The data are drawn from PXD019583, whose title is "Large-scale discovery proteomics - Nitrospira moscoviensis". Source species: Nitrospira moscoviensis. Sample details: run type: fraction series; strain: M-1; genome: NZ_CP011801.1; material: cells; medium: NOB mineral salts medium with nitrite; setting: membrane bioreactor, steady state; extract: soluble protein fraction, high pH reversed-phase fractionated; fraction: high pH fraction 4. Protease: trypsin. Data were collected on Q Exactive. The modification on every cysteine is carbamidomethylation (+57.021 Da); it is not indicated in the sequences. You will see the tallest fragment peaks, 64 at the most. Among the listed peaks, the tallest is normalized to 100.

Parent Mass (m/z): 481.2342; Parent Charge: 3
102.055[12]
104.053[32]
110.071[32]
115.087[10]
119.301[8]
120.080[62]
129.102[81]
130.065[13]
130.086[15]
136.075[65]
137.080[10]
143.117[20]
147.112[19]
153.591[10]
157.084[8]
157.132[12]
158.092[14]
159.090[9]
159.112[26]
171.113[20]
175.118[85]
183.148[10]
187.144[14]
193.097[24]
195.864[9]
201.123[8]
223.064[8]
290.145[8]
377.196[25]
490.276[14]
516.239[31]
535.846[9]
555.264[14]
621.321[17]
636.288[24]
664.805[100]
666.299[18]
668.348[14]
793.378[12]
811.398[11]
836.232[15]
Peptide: LGYSRDEMLAMR 99%
Mods: none
Molecular formula: C60H100N18O19S2
Calculated mass: 1440.6854 Da
Precursor error: -3.2 ppm
Backbone bonds with an ion: 6 of 11
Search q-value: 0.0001
Protein match: histidine kinase (NITMOv2_3631, A0A0K2GGD8)
Peak annotations:
102.055[12] = imm. E
104.053[32] = imm. M
110.071[32] = unassigned
115.087[10] = unassigned
119.301[8] = unassigned
120.080[62] = unassigned
129.102[81] = unassigned
130.065[13] = unassigned
130.086[15] = unassigned
136.075[65] = imm. Y
137.080[10] = imm. Y 13C
143.117[20] = a2
147.112[19] = unassigned
153.591[10] = unassigned
157.084[8] = unassigned
157.132[12] = unassigned
158.092[14] = y1-NH3
159.090[9] = unassigned
159.112[26] = unassigned
171.113[20] = b2
175.118[85] = y1
183.148[10] = unassigned
187.144[14] = unassigned
193.097[24] = unassigned
195.864[9] = unassigned
201.123[8] = unassigned
223.064[8] = unassigned
290.145[8] = unassigned
377.196[25] = y3
490.276[14] = y4
516.239[31] = unassigned
535.846[9] = unassigned
555.264[14] = unassigned
621.321[17] = y5
636.288[24] = y10^2
664.805[100] = y11^2
666.299[18] = unassigned
668.348[14] = unassigned
793.378[12] = unassigned
811.398[11] = unassigned
836.232[15] = unassigned